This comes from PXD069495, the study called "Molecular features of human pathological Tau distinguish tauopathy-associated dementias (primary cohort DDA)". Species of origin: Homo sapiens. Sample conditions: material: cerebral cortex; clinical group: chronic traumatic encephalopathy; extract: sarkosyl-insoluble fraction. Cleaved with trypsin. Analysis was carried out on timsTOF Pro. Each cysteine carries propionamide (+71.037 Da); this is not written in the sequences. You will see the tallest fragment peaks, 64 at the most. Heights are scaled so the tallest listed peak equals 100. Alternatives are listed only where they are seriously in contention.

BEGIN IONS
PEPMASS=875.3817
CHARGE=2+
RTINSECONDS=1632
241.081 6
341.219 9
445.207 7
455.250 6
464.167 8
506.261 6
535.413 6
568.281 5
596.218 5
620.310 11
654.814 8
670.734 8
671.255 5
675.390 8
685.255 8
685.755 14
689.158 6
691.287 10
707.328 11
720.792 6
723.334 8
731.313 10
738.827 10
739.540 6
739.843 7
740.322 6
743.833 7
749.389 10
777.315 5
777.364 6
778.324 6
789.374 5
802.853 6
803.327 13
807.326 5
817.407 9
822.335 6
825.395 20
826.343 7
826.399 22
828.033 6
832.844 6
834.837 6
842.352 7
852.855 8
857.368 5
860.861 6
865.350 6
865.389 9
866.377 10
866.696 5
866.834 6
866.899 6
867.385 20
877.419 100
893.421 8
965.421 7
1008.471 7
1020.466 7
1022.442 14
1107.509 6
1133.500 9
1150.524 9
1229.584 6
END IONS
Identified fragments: y5 at 506.261; y6 +N at 620.310; y7 +S at 707.328; y9 +EE at 965.421; y10 +G at 1022.442; y11 +K at 1150.524; y13^2 +YY at 738.827; y11-17 at 1133.500; prec-18^2 at 866.377
Matches: {"SADYYKGEESNSSANK": "fairly confident"}
Chemical formula: C72H108N20O31 | Monoisotopic mass: 1748.7489 Da | Bond coverage: 7 of 15 | Measured neutral mass: 1748.749 Da